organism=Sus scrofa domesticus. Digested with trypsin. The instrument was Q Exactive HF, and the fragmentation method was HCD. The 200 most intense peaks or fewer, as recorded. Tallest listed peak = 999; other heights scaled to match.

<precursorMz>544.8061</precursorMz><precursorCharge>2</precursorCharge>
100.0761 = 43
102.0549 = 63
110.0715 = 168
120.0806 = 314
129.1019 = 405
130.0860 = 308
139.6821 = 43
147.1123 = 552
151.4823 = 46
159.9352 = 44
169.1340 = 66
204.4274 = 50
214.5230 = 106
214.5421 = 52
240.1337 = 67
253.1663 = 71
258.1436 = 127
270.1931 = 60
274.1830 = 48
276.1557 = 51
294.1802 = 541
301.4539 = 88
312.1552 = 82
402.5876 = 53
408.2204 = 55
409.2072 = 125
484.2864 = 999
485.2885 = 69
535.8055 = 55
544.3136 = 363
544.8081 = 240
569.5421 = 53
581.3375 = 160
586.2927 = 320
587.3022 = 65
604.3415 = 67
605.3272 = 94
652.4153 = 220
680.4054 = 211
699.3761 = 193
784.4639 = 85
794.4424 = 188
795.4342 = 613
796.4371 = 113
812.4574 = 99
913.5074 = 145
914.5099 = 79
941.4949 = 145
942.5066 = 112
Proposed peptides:
* KEVINEVEK at M+1 | possible
* RNLSDLLEK at M+1 | unlikely
Neutral mass: 1087.598 Da (M+1 peak)
What each peak is, assuming the first:
- 102.0549: immonium E
- 129.1019: y1-H2O
- 130.0860: y1-NH3
- 147.1123: y1
- 240.1337: b2-H2O
- 258.1436: b2
- 276.1557: y2
- 794.4424: b7-H2O
- 795.4342: b7-NH3
- 796.4371: b7-NH3 isotope
- 812.4574: b7
- 941.4949: b8
- 942.5066: b8 isotope